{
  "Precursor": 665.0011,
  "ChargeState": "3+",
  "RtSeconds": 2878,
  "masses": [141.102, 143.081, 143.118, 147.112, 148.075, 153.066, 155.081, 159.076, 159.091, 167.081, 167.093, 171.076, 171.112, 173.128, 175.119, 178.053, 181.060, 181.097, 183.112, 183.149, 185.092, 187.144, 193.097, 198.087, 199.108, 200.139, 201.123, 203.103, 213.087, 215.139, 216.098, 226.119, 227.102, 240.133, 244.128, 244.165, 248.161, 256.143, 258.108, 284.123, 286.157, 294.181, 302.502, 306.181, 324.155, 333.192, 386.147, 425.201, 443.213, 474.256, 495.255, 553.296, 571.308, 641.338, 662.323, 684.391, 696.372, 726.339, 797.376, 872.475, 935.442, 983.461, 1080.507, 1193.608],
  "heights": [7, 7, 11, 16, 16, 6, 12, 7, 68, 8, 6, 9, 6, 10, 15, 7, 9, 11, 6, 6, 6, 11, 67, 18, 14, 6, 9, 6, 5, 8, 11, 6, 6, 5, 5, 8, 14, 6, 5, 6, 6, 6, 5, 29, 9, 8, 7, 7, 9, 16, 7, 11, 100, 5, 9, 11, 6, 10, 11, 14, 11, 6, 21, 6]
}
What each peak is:
147.112  y1
248.161  y2
474.256  y4
571.308  y5
286.157  y5++
684.391  y6
872.475  y8
935.442  b7
553.296  y5-H2O
193.097  a1
306.181  a2
187.144  internal TL-CO
199.108  internal PE-CO
215.139  internal TL
227.102  internal PE
244.128  internal DK
258.108  internal EQ
324.155  internal PPE
425.201  internal PPET
159.091  immonium W
First choice: [Carbamidomethyl]-YLDKTEQWSTLPPETK
Probability correct: 0.35
Close rivals: n/a
Measured neutral mass: 1991.981 Da

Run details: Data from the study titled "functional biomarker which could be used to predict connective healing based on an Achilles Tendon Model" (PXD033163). Sample: Homo sapiens. Tendon biopsies from patients with acute Achilles tendon rupture taken during surgical repair were profiled by label-free proteomics to find proteins prognostic of good versus poor 1-year patient-reported and functional outcome. The candidate eEF2 was then studied by gene silencing in fibroblasts. Sample details: material: Achilles tendon biopsy; clinical group: acute Achilles tendon rupture; method: C18 nanoLC, Q Exactive HF, data-dependent HCD. Proteins were subjected to digestion with trypsin. Fragmentation was carried out by HCD.